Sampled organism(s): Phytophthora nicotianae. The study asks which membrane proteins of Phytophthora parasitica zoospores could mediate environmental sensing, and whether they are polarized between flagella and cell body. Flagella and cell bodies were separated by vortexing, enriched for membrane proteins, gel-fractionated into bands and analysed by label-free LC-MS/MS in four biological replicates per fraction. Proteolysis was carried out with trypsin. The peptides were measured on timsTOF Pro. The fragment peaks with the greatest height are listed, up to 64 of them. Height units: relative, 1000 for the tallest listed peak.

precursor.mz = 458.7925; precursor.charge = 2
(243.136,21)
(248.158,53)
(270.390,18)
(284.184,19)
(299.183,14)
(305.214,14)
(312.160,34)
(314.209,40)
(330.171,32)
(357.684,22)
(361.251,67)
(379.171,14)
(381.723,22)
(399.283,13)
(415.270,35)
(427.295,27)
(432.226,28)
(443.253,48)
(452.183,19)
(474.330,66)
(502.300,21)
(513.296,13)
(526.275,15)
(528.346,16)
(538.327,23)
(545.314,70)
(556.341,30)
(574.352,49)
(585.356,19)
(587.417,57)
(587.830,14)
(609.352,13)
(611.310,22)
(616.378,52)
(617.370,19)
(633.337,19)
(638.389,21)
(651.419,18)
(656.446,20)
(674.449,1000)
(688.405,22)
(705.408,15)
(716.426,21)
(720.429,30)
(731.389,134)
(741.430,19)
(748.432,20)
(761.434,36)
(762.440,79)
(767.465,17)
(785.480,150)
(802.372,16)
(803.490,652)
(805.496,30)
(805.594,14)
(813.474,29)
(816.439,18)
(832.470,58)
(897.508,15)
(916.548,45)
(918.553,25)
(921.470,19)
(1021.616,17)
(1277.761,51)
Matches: {"LESLLITK": 0.99}
Bonds covered: 6 of 7
Precursor neutral mass: 915.570 Da
Order taken from the database: T7-K8
Assignments: 243.136 -> b(2) | 248.158 -> y(2) | 312.160 -> b(3)-H2O | 314.209 -> int. SLL | 330.171 -> b(3) | 361.251 -> y(3) | 427.295 -> int. SLLI | 443.253 -> b(4) | 474.330 -> y(4) | 528.346 -> a(5) | 538.327 -> b(5)-H2O | 556.341 -> b(5) | 587.417 -> y(5) | 651.419 -> b(6)-H2O | 656.446 -> y(6)-H2O | 674.449 -> y(6) | 785.480 -> y(7)-H2O | 803.490 -> y(7)